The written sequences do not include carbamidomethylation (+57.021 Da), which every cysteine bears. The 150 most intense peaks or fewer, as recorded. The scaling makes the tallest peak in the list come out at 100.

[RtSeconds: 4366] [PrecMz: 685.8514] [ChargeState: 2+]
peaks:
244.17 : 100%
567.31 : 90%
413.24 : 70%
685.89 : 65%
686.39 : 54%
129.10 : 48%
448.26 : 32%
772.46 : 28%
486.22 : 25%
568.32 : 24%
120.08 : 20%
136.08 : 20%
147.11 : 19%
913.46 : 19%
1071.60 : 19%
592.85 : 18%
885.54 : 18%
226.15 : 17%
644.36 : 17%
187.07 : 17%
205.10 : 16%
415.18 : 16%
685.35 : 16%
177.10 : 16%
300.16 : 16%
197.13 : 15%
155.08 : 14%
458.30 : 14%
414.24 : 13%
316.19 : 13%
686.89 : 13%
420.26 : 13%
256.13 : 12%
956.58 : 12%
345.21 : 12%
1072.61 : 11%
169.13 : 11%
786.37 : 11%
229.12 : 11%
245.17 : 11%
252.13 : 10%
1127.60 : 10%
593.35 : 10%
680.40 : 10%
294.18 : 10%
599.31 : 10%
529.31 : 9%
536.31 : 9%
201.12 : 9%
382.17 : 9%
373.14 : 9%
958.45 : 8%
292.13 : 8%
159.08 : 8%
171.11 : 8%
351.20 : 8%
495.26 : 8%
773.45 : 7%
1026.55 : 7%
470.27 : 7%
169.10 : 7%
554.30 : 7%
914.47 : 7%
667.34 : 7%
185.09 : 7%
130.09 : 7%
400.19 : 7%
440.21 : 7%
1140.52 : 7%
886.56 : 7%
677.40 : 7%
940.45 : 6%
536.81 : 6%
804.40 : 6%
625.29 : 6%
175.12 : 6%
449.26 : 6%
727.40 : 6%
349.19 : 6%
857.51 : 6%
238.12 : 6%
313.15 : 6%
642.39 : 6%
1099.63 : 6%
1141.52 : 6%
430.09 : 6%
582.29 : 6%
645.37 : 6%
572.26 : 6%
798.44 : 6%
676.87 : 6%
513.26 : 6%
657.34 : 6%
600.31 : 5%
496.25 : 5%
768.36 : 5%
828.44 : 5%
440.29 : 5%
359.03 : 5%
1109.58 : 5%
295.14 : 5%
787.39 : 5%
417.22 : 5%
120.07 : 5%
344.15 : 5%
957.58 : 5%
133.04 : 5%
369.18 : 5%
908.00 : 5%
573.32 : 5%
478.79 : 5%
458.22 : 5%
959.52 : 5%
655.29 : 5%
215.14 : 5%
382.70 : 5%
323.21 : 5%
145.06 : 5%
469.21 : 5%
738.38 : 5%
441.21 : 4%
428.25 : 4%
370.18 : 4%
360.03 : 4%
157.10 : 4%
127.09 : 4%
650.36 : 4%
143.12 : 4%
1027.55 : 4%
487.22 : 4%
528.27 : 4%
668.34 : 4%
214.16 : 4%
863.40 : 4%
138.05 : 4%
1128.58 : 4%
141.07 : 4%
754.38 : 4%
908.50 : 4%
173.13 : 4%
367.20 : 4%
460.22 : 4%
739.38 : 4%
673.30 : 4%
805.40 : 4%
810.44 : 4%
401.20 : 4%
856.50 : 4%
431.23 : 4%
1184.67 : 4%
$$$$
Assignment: GFSPASGSIPGPPVT (very high)
Modifications: none
Elemental formula: C62H95N15O20
Precursor mass error: +0.3 ppm
Intensity explained: 27%
Backbone bonds with an ion: 9 of 14
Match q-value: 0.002
Species: Dicentrarchus labrax
Peptide ends: one end was not made by the enzyme
Peak annotations:
m/z 120.07: y1
m/z 316.19: y3
m/z 413.24: y4
m/z 470.27: y5
m/z 567.31: y6
m/z 680.40: y7
m/z 205.10: b2
m/z 292.13: b3
m/z 460.22: b5
m/z 804.40: b9
m/z 201.12: y2-H2O
m/z 673.30: b8-H2O
m/z 786.37: b9-H2O
m/z 940.45: b11-H2O
m/z 177.10: a2
m/z 238.12: int. SPA-H2O
m/z 252.13: int. PGP
m/z 256.13: int. SPA
m/z 294.18: int. PPV
m/z 313.15: int. PASG
m/z 349.19: int. PGPP
m/z 351.20: int. GPPV
m/z 400.19: int. PASGS
m/z 448.26: int. PGPPV
m/z 120.08: F immonium
m/z 414.24: y4 iso1
m/z 449.26: int. PGPPV iso1
m/z 568.32: y6 iso1
m/z 805.40: b9 iso1

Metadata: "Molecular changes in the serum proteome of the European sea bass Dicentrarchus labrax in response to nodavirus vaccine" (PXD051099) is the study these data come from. Material from Dicentrarchus labrax was analysed. Sample details: material: blood serum. The digesting enzyme was trypsin. Measured on Orbitrap Exploris 480.